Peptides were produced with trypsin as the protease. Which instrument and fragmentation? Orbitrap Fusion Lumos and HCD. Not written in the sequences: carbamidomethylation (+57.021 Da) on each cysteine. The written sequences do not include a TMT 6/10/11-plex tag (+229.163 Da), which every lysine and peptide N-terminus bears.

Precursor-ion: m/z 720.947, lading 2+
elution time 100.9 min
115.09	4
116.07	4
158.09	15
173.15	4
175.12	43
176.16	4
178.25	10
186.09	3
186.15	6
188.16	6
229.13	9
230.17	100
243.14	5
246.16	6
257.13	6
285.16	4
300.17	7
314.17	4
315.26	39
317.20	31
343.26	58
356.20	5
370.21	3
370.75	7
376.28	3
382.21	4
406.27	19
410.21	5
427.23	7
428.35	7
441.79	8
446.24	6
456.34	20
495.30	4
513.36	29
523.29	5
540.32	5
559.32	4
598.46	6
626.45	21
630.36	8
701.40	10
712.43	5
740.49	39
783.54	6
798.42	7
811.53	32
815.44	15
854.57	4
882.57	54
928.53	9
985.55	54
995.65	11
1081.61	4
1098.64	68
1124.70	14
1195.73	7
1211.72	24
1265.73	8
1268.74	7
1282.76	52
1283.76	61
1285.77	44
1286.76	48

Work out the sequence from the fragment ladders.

With m/z 720.947 and charge 2+, the precursor has a neutral mass of 1439.879 Da.

y-ion series, C-terminus onward, starting at 19.018 (water plus a proton):
y1 175.12: +156.10 = R
y2 246.16: +71.04 = A
y3 317.20: +71.04 = A
y4 446.24: +129.04 = E
y5 559.32: +113.08 = L/I
y6 630.36: +71.04 = A
y7 701.40: +71.04 = A
y8 815.44: +114.04 = N
y9 928.53: +113.09 = L/I
y10 985.55: +57.02 = G
y11 1098.64: +113.09 = L/I
The whole peptide (MH+) lies 342.25 above the last y ion, matching L/I with the terminal +229.16

The b ladder begins at 1.007 (a proton) and is read from the N-terminus:
b1 343.26: +342.25 = L/I with the terminal +229.16
b2 456.34: +113.08 = L/I
b3 513.36: +57.02 = G
b4 626.45: +113.09 = L/I
b5 740.49: +114.04 = N
b6 811.53: +71.04 = A
b7 882.57: +71.04 = A
b8 995.65: +113.08 = L/I
b9 1124.70: +129.05 = E
b10 1195.73: +71.03 = A
From the last b ion to the whole peptide (MH+ - H2O): 227.15 = tentatively A + R, or L/I + N, or Q + V, order unknown

The assignment is LLGLNAAIEAAR, and calculation gives its mass as 1439.866 Da. The ladders do not distinguish L from I.

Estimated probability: 99%
Fragment assignments:
175.12  y(1)
246.16  y(2)
317.20  y(3)
446.24  y(4)
559.32  y(5)
630.36  y(6)
701.40  y(7)
815.44  y(8)
928.53  y(9)
985.55  y(10)
1098.64  y(11)
343.26  b(1)
456.34  b(2)
513.36  b(3)
626.45  b(4)
740.49  b(5)
811.53  b(6)
882.57  b(7)
995.65  b(8)
1124.70  b(9)
1195.73  b(10)
158.09  y(1)-NH3
229.13  y(2)-NH3
300.17  y(3)-NH3
798.42  y(8)-NH3
1081.61  y(11)-NH3
315.26  a(1)
428.35  a(2)
598.46  a(4)
783.54  a(6)
854.57  a(7)
712.43  precursor-NH3(2+)
186.09  int NA
243.14  int IE
257.13  int NAA
285.16  int GLN
314.17  int AIE
356.20  int GLNA
370.21  int LNAA
230.17  intact tag